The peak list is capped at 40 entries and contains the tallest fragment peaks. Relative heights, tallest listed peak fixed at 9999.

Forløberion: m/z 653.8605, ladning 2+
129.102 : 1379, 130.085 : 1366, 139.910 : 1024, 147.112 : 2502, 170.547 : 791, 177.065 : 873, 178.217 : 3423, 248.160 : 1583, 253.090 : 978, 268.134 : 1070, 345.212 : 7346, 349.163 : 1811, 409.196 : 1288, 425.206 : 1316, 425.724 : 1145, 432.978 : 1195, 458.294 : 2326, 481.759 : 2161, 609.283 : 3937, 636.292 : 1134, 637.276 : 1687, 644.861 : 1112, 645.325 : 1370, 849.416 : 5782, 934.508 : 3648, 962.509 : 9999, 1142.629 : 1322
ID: HDRPLTELPTK (almost certain, 99%)
Mods: none
Calculated mass: 1305.7041 Da
Precursor mass error: +1.8 ppm
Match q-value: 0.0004
Source protein: Uncharacterized protein (I4F81_011762, A0ACC3CG76)
Residues: 351-361
Observed mass: 1305.706 Da
Annotated peaks:
129.102 : 1379 "y1-H2O", 130.085 : 1366 "y1-NH3", 139.910 : 1024 "?", 147.112 : 2502 "y1", 170.547 : 791 "?", 177.065 : 873 "?", 178.217 : 3423 "?", 248.160 : 1583 "y2", 253.090 : 978 "b2", 268.134 : 1070 "?", 345.212 : 7346 "y3", 349.163 : 1811 "?", 409.196 : 1288 "b3", 425.206 : 1316 "b7++", 425.724 : 1145 "?", 432.978 : 1195 "?", 458.294 : 2326 "y4", 481.759 : 2161 "b8++", 609.283 : 3937 "?", 636.292 : 1134 "?", 637.276 : 1687 "?", 644.861 : 1112 "precursor-H2O++", 645.325 : 1370 "?", 849.416 : 5782 "b7", 934.508 : 3648 "a8", 962.509 : 9999 "b8", 1142.629 : 1322 "?"

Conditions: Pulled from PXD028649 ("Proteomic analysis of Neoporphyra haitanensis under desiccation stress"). Organism(s): Pyropia haitanensis. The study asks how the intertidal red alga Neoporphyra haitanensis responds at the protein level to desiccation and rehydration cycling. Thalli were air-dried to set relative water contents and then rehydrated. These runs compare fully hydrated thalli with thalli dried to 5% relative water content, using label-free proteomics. Recorded for this sample: material: thalli; treatment: desiccation to 5% relative water content. Proteolysis: trypsin. Run on Orbitrap Fusion Lumos, fragmented with HCD.